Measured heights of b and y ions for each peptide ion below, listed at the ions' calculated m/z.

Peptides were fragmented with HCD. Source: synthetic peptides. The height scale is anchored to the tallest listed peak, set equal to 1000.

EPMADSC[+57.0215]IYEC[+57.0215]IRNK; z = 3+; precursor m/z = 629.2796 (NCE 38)
147.113/210 "y1"
227.103/40 "b2"
261.156/70 "y2"
417.257/190 "y3"
491.742/60 "y7++"
530.341/140 "y4"
628.300/50 "y9++"
671.816/90 "y10++"
690.372/440 "y5"
729.329/90 "y11++"
764.848/60 "y12++"
819.414/490 "y6"
830.368/70 "y13++"
982.477/1000 "y7"
1095.562/260 "y8"
1255.592/60 "y9"
1342.624/60 "y10"

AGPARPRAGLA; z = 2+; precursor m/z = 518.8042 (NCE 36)
129.066/60 "b2"
203.139/30 "y2"
226.119/100 "b3"
297.156/20 "b4"
353.709/90 "b7++"
417.738/50 "b9++"
453.257/100 "b5"
454.775/50 "y9++"
474.280/30 "b10++"
483.286/1000 "y10++"
584.352/560 "y6"

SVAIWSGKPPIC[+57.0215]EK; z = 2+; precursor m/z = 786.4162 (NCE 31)
147.113/70 "y1"
187.108/330 "b2"
258.145/1000 "b3"
276.155/40 "y2"
371.229/240 "b4"
436.186/130 "y3"
508.266/20 "y9++"
512.285/20 "b10++"
549.270/10 "y4"
557.308/90 "b5"
601.305/180 "y10++"
644.340/30 "b6"
646.323/80 "y5"
657.847/100 "y11++"
693.366/130 "y12++"
743.376/1000 "y6"
829.457/20 "b8"
871.471/50 "y7"
928.492/210 "y8"
1015.524/390 "y9"
1136.646/20 "b11"
1201.603/390 "y10"
1314.688/40 "y11"
1385.725/40 "y12"

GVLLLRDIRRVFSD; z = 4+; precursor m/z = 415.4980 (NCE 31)
157.097/60 "b2"
270.181/20 "b3"
388.548/20 "y9+++"
426.242/90 "y10+++"
463.937/330 "y11+++"
501.632/1000 "y12+++"
638.860/10 "y10++"

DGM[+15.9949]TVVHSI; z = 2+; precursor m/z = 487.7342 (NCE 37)
110.071/1000 "imm. H"
132.102/390 "y1"
173.056/430 "b2"
219.134/310 "y2"
228.134/220 "y4++"
320.091/150 "b3"
356.193/890 "y3"
455.261/350 "y4"
554.330/220 "y5"
655.377/200 "y6"
859.434/200 "y8"

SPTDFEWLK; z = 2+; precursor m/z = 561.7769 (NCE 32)
147.113/390 "y1"
185.092/560 "b2"
260.197/240 "y2"
286.140/70 "b3"
361.697/10 "y5++"
401.167/110 "b4"
446.276/330 "y3"
469.735/10 "y7++"
518.261/1000 "y8++"
575.319/180 "y4"
677.278/60 "b6"
722.387/420 "y5"
837.414/560 "y6"
863.357/30 "b7"
938.462/850 "y7"
976.441/10 "b8"
1035.515/50 "y8"

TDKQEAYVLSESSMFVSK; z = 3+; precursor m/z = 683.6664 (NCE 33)
147.113/250 "y1"
173.092/30 "b3++"
217.082/180 "b2"
234.145/480 "y2"
333.213/250 "y3"
337.161/40 "b6++"
345.177/40 "b3"
418.693/110 "b7++"
468.227/50 "b8++"
473.235/120 "b4"
480.282/290 "y4"
501.234/40 "y9++"
602.278/150 "b5"
611.322/130 "y5"
673.315/460 "b6"
698.354/310 "y6"
785.386/660 "y7"
836.378/900 "b7"
914.429/380 "y8"
935.447/690 "b8"
1001.461/1000 "y9"
1114.545/360 "y10"
1135.563/40 "b10"

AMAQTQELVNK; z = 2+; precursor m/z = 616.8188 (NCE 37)
147.113/300 "y1"
203.085/1000 "b2"
261.156/860 "y2"
274.122/160 "b3"
360.224/370 "y3"
402.181/40 "b4"
473.308/350 "y4"
503.228/20 "b5"
602.351/270 "y5"
730.409/170 "y6"
760.329/20 "b7"
831.457/610 "y7"
959.516/100 "y8"
1030.553/280 "y9"

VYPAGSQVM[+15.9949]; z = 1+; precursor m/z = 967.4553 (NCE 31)
166.053/160 "y1"
263.139/130 "b2"
265.122/260 "y2"
393.180/80 "y3"
537.234/60 "y5"
703.341/170 "b7"
705.324/1000 "y7"
802.409/100 "b8"
868.387/90 "y8"